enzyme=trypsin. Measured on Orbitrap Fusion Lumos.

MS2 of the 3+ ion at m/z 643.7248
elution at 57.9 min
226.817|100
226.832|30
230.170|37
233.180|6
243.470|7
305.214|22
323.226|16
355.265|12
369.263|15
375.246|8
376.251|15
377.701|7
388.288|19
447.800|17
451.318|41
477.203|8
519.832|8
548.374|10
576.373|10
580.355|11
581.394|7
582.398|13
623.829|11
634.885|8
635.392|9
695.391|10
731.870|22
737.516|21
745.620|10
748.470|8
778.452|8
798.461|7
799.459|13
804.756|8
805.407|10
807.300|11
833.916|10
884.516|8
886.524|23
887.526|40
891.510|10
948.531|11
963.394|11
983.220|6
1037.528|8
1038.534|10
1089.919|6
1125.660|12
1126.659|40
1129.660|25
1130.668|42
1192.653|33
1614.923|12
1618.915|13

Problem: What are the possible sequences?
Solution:
1) [TMTpro]-K[TMTpro]PFGPVDEK[TMTpro] (high)

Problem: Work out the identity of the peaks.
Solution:
tag ion 305.214
b1++ 369.263
y1 451.318
b4++ 519.832
y3 695.391
b1 737.516
y5 891.510
y6 948.531
y8 1192.653